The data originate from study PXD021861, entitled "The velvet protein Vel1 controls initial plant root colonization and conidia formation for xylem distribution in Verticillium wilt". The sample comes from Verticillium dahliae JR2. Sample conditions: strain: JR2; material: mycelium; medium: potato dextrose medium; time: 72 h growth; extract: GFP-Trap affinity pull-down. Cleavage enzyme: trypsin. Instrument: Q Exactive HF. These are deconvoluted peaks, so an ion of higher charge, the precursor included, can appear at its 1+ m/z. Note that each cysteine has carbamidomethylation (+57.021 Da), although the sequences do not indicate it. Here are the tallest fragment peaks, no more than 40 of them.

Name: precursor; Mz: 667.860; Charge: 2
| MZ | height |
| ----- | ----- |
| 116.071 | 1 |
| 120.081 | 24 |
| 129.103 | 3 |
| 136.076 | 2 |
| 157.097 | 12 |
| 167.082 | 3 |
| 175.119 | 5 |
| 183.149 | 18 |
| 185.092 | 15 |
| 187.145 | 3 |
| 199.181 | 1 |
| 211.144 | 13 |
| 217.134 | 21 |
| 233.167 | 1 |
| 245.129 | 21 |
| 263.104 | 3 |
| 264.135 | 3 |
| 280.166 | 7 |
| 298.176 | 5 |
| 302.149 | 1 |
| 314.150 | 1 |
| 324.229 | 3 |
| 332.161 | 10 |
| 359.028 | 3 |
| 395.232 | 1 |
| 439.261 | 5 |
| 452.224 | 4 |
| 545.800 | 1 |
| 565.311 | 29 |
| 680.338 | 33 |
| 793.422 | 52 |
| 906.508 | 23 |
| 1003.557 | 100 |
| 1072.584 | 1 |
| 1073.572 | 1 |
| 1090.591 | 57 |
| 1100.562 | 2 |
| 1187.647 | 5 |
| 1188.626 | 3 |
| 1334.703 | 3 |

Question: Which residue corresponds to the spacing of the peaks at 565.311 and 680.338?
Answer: The residue mass of aspartate (D) is 115.027, which matches the gap of 115.027.

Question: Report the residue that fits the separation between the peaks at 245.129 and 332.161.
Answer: Difference 87.032, in line with serine (S) (residue mass 87.032).

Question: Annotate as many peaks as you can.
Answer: 175.119 = y1, 452.224 = y3, 565.311 = y4, 680.338 = y5, 793.422 = y6, 906.508 = y7, 1003.557 = y8, 1090.591 = y9, 545.800 = y9++, 1187.647 = y10, 245.129 = b2, 332.161 = b3, 1072.584 = y9-H2O, 1073.572 = y9-NH3, 314.150 = b3-H2O, 217.134 = a2, 157.097 = internal PS-CO, 167.082 = internal PS-H2O, 183.149 = internal PL-CO, 185.092 = internal PS, 211.144 = internal PL, 280.166 = internal SPL-H2O, 298.176 = internal SPL, 324.229 = internal PLL, 395.232 = internal PSPL, 120.081 = imm F, 136.076 = imm Y

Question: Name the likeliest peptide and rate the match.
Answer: FPSPLLDINYR [very strong, 99%]

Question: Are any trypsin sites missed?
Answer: No, none.

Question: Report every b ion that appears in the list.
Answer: b2 and b3.